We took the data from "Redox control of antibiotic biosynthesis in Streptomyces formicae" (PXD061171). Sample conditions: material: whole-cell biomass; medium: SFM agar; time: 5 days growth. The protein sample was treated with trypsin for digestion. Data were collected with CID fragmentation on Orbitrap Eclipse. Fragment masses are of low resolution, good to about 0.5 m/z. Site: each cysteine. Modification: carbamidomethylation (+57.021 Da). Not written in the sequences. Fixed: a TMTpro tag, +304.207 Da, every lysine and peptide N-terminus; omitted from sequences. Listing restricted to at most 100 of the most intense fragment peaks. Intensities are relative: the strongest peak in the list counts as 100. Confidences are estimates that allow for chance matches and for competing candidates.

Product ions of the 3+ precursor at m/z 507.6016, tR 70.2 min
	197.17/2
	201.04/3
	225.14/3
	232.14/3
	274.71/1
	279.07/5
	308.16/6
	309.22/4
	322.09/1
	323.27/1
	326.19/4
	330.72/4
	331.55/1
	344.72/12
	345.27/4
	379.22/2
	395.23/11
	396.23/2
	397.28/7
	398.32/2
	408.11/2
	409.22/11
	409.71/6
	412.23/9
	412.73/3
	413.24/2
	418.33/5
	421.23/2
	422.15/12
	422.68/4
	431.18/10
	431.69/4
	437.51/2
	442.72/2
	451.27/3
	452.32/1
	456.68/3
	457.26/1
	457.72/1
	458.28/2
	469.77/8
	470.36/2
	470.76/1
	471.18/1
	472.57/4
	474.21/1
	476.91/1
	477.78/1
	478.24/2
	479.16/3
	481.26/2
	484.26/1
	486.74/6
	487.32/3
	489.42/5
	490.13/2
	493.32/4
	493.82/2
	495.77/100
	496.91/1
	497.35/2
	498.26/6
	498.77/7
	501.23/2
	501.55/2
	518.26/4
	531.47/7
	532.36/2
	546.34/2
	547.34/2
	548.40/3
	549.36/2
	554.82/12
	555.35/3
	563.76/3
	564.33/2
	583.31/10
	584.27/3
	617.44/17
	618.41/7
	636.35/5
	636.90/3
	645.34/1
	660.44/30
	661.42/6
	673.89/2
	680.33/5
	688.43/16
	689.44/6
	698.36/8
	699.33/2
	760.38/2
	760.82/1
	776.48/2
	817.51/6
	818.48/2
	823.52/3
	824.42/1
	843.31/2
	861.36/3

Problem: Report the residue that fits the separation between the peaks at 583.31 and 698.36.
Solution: Gap of 115.05 observed, consistent with residue mass 115.03 for aspartate (D).

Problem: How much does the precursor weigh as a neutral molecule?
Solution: In daltons, 1519.783, from (m/z − 1.00728) × 3.

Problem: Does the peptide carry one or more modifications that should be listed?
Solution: Negative.

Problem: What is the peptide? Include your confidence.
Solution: LLEYDSTYGR (prob. 99%)

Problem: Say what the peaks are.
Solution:
| m/z | ion |
|---|---|
| 232.14 | y2 |
| 395.23 | y3 |
| 396.23 | y3 iso1 |
| 412.23 | b4²⁺ |
| 418.33 | b1 |
| 422.15 | y7-H2O²⁺ |
| 431.18 | y7²⁺ |
| 469.77 | b5²⁺ |
| 478.24 | y4-H2O |
| 495.77 | y8²⁺ |
| 531.47 | b2 |
| 532.36 | b2 iso1 |
| 554.82 | b7-H2O²⁺ |
| 583.31 | y5 |
| 584.27 | y5 iso1 |
| 660.44 | b3 |
| 661.42 | b3 iso1 |
| 698.36 | y6 |
| 699.33 | y6 iso1 |
| 823.52 | b4 |
| 824.42 | b4 iso1 |
| 861.36 | y7 |